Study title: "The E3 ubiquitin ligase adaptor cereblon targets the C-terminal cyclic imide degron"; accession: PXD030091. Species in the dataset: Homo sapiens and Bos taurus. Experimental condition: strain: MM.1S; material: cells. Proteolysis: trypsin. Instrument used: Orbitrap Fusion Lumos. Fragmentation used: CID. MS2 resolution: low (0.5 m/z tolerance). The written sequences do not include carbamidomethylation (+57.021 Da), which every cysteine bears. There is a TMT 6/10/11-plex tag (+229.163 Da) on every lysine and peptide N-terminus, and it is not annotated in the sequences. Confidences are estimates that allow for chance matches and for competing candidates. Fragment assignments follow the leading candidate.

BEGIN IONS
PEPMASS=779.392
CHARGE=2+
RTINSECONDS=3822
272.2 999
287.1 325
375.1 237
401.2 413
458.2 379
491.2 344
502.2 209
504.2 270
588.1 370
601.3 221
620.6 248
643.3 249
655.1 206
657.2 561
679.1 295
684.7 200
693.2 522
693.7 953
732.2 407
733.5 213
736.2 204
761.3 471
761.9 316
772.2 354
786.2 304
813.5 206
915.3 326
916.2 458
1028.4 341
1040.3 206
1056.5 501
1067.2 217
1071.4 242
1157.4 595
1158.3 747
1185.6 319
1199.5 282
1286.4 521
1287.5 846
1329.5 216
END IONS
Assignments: 272.2 (y2 +PR), 401.2 (y3 +E), 643.3 (y5 +LE), 772.2 (y6 +E), 287.1 (b1 +G), 657.2 (b4 +CPL), 786.2 (b5 +E), 915.3 (b6 +E), 1028.4 (b7 +L), 1157.4 (b8 +E), 1286.4 (b9 +E)
Best candidate: GCPLEELEEPR (secure)
Molecular formula: C63[13C]4H109N16[15N]O23S; Intensity explained: 33%; Backbone bonds with an ion: 7 of 10; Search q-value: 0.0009; Taxon: Homo sapiens; Precursor neutral mass: 1556.769 Da; Residues whose order the peaks leave open: C2-L4, P10-R11